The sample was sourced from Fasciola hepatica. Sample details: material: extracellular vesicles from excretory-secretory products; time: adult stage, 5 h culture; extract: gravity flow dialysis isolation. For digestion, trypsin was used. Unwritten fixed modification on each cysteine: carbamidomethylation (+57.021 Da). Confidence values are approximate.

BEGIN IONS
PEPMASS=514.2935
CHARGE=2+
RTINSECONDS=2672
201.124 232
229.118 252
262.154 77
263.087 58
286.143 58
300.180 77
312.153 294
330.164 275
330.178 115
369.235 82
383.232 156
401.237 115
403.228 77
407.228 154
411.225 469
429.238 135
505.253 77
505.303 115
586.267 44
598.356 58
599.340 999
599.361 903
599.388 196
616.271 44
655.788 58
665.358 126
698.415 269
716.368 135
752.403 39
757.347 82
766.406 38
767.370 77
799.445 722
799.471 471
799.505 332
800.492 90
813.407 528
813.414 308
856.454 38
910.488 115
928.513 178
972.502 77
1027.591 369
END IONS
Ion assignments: 201.124 = a2, 229.118 = b2, 300.180 = y5^2, 312.153 = b3-H2O, 330.164 = b3, 403.228 = y3, 411.225 = b4-H2O, 429.238 = b4, 599.361 = y5, 698.415 = y6, 799.471 = y7, 910.488 = y8-H2O, 928.513 = y8
Putative peptide: VETVPVVER
Probability: 0.99
Other contenders: none close
Bond coverage: 5 of 8; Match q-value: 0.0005; Protein match: Trematode PH-like domain-containing protein (D915_001699, A0A4E0RYQ7); Observed mass: 1026.572 Da